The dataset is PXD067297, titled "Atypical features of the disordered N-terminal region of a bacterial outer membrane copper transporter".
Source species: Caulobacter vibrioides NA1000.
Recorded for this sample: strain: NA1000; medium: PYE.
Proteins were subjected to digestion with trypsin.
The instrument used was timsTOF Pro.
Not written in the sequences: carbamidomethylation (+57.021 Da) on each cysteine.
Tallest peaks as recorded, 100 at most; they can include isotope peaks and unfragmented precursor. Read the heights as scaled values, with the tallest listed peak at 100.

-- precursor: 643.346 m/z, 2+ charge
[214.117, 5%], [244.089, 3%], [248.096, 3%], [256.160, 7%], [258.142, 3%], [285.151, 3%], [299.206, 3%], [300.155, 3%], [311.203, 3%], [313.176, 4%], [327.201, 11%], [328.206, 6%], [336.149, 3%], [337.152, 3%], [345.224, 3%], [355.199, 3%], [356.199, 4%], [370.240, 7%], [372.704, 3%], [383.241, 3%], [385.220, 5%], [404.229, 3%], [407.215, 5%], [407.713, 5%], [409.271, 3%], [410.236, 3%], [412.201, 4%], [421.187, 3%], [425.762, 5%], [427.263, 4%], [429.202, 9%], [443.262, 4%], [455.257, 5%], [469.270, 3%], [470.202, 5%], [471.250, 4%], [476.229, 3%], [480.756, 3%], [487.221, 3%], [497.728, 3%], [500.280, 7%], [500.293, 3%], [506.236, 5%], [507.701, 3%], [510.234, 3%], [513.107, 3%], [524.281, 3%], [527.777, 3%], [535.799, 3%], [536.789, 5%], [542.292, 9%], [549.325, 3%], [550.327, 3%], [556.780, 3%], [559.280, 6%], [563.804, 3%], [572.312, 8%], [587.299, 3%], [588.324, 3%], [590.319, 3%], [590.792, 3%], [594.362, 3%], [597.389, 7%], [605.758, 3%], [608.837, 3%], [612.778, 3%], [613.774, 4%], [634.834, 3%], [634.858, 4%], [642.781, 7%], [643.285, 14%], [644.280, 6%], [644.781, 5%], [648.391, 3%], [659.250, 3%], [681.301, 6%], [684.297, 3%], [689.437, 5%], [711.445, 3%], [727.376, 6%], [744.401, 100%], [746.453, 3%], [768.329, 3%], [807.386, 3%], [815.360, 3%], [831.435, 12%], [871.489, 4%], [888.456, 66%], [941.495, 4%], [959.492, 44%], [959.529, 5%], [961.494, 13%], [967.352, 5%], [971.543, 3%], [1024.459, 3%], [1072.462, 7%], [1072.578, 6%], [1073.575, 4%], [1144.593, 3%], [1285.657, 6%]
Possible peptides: {"AAALAGSPFPIDR": 0.99}
Modified residues: none
Matched intensity: 52%
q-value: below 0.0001
Protein: Argininosuccinate lyase (argH, Q9A683)
Residues: 194-206
Measured neutral mass: 1284.677 Da
Peptide ends: one end was not made by the enzyme
Order not fixed by the main ion series: P8-F9, P10-R13
Ion assignments:
- 214.117: b3
- 299.206: a4
- 327.201: b4
- 328.206: b4 isotope
- 372.704: y6^2+
- 385.220: y3-H2O
- 407.215: y7-H2O^2+
- 427.263: a6
- 455.257: b6
- 471.250: y9-H2O^2+
- 500.280: y4
- 524.281: b7-H2O
- 536.789: y10^2+
- 542.292: b7
- 563.804: y11-NH3^2+
- 572.312: y11^2+
- 634.834: prec-NH3^2+
- 727.376: y6-NH3
- 744.401: y6
- 831.435: y7
- 888.456: y8
- 941.495: y9-H2O
- 959.492: y9
- 1072.578: y10
- 1073.575: y10 isotope